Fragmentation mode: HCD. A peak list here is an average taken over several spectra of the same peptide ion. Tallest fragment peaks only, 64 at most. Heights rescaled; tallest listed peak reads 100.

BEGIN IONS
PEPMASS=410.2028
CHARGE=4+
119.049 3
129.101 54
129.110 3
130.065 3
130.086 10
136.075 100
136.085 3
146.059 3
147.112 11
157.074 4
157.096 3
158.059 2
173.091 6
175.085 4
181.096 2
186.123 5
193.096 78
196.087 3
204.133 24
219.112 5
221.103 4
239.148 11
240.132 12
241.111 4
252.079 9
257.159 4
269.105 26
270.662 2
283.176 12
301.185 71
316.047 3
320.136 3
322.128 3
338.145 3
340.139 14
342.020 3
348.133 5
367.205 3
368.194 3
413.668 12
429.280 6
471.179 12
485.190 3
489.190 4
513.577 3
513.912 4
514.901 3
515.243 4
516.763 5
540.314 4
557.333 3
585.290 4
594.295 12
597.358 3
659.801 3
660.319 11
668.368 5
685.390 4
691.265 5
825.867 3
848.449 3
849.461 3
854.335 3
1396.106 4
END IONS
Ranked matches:
1. VGYMHW[+15.9949]YQQKPGK, tentative, 50%
2. VGYMH[+15.9949]WYQQKPGK, doubtful, 30%
3. VGYM[+15.9949]HWYQQKPGK, doubtful, 15%
The fragments leave the site open.
What each peak is under the best match: 129.101 is a2, 130.086 is y1-NH3, 136.075 is imm(Y), 147.112 is y1, 157.096 is b2, 186.123 is y2-H2O, 204.133 is y2, 241.111 is internal MH-CO, 257.159 is internal QK, 269.105 is internal MH, 270.662 is y5-NH3 2+, 283.176 is y3-H2O, 301.185 is y3, 340.139 is internal HW[+15.9949], 429.280 is y4, 471.179 is internal MHW[+15.9949], 489.190 is internal GYMH, 513.577 is y12 3+, 513.912 is y12 3+ isotope, 540.314 is y5-NH3, 557.333 is y5, 594.295 is y9 2+, 668.368 is y6-NH3, 685.390 is y6, 848.449 is y7, 849.461 is y7 isotope